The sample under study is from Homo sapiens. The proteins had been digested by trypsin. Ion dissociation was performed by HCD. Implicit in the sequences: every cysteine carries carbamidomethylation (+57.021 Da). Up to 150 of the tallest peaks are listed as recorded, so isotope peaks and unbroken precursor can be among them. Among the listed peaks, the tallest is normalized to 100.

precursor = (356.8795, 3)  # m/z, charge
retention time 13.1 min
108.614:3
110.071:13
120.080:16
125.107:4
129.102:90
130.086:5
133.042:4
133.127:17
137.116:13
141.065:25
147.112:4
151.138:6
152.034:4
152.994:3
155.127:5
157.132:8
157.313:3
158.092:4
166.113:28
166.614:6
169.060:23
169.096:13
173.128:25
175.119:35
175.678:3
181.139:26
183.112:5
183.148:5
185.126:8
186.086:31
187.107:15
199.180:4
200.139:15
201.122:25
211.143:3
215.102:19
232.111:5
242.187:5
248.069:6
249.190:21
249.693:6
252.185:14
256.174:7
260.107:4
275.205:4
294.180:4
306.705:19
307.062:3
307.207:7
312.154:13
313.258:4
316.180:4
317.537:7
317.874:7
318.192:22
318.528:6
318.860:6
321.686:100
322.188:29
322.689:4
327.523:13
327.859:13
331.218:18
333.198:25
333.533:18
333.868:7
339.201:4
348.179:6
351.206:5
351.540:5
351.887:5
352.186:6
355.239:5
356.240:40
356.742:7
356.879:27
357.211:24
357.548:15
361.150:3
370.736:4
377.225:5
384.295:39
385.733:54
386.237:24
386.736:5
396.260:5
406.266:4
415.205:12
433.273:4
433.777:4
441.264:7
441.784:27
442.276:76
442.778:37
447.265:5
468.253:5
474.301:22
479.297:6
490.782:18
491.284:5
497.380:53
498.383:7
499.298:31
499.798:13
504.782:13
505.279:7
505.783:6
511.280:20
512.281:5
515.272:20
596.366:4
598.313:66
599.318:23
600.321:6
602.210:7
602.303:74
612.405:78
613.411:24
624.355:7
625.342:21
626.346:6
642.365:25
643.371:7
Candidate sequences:
#1 ANLKPVDRR (prob. 99%)
Modifications: none; Chemical formula: C45H81N17O13; Calculated mass: 1067.6200 Da; Precursor mass error: -3.1 ppm; Explained intensity: 39%; Backbone bonds with an ion: 6 of 8; Taxon: Homo sapiens; Neutral mass: 1067.617 Da
Peaks accounted for:
y1: 175.119
y2: 331.218
y2++: 166.113
y5: 642.365
y5++: 321.686
y6++: 385.733
y7++: 442.276
y8++: 499.298
y8+++: 333.198
b2: 186.086
y5-H2O: 624.355
y5-NH3: 625.342
y7-H2O++: 433.273
y8-NH3++: 490.782
b2-NH3: 169.060
a2: 158.092
parent-NH3+++: 351.206
parent+++: 356.879
int(PVD): 312.154
int(PVDR): 468.253
y2++ M+1: 166.614
y5++ M+1: 322.188
y5++ M+2: 322.689
y8+++ M+1: 333.533
y8+++ M+2: 333.868
parent-NH3+++ M+1: 351.540
parent+++ M+1: 357.211
parent+++ M+2: 357.548
y6++ M+1: 386.237
y6++ M+2: 386.736
y7-H2O++ M+1: 433.777
y7++ M+1: 442.778
y8-NH3++ M+1: 491.284
y8++ M+1: 499.798
y5-NH3 M+1: 626.346
y5 M+1: 643.371